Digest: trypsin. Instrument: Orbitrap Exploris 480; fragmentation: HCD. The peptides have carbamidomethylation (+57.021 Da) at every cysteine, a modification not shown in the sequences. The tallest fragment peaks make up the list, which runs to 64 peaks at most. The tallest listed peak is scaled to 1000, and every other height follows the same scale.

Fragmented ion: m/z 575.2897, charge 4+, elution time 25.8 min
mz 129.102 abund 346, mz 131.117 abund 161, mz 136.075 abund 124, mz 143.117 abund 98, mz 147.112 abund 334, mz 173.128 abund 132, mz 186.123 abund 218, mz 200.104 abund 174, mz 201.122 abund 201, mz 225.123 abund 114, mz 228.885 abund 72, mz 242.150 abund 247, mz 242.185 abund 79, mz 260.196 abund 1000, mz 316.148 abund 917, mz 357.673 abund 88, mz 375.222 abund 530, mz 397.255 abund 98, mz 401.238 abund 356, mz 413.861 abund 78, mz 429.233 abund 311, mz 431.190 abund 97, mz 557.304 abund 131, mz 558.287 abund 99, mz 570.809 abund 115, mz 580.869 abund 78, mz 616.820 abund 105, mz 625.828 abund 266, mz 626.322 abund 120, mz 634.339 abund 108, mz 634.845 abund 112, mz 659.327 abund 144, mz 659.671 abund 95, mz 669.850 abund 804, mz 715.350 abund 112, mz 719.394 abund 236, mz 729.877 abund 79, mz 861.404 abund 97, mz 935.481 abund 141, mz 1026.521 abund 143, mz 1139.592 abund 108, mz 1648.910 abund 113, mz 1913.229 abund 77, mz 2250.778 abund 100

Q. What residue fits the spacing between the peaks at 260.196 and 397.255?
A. The gap amounts to 137.059; the matching residue is histidine (H) at residue mass 137.059.

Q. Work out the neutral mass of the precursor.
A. 2297.130 Da; that is (m/z − 1.00728) times 4.

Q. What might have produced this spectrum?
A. LQQSEQM[Oxidation]VAQLEEENKHLK
How sure: 0.99

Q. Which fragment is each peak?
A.
260.196 y(2)
669.850 y(11) 2+
129.102 y(1)-H2O
147.112 y(1)
625.828 y(10)-NH3 2+
242.150 b(2)
719.394 y(12) 2+
1026.521 y(8)
225.123 b(2)-NH3
634.845 y(10) 2+ iso1
634.339 y(10) 2+
1139.592 y(9)
397.255 y(3)
242.185 y(2)-H2O

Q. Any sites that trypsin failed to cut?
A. The missed-cleavage count is 1, with no cut after K16.

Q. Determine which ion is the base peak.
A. The peak at m/z 260.196 is y(2): the last 2 residues (LK), charge 1+.

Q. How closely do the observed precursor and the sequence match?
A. Using the theoretical m/z of 575.2903, one obtains an error of -1.1 ppm.